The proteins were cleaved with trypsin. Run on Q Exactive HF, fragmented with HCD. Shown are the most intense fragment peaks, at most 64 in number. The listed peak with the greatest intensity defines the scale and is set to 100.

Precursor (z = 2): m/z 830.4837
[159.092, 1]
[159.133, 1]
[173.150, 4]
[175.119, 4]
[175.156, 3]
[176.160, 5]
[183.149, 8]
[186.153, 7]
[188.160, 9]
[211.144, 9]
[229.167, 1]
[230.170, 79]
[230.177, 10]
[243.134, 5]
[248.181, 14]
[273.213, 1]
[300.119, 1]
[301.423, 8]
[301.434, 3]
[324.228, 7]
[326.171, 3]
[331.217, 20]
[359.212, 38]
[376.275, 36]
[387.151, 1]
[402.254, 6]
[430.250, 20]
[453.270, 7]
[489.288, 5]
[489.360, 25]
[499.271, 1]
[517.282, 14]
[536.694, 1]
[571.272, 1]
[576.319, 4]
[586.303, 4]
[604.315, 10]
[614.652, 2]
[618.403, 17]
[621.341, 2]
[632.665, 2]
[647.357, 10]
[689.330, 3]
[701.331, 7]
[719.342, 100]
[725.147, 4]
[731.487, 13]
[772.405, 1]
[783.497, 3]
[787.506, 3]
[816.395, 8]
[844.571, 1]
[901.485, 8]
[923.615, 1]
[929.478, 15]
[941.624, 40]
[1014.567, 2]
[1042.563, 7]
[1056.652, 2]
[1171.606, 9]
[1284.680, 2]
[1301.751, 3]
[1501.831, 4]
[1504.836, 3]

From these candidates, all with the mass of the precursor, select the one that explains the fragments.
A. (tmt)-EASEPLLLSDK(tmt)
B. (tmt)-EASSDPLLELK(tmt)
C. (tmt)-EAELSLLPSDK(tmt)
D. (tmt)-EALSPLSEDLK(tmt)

(tmt)-EASSDPLLELK(tmt), choice B. Matching b and y ions: 6 for A, 18 for B, 5 for C and 7 for D.

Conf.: 99%
Peak annotations:
719.342: b(5)
230.170: whole tag
941.624: y(6)
359.212: b(1)
376.275: y(1)
489.360: y(2)
430.250: b(2)
331.217: a(1)
618.403: y(3)
929.478: b(7)
517.282: b(3)
731.487: y(4)
604.315: b(4)
211.144: internal-PL
1171.606: b(9)
183.149: internal-PL-CO
816.395: b(6)
901.485: a(7)
453.270: internal-PLLE
324.228: internal-PLL
701.331: b(5)-H2O
1042.563: b(8)
402.254: a(2)
489.288: a(3)
243.134: internal-LE
576.319: a(4)
586.303: b(4)-H2O
1301.751: y(10)
326.171: internal-DPL
1014.567: a(8)
1056.652: y(7)
1284.680: b(10)
499.271: b(3)-H2O
923.615: y(6)-H2O
387.151: internal-SSDP
300.119: internal-SDP
844.571: y(5)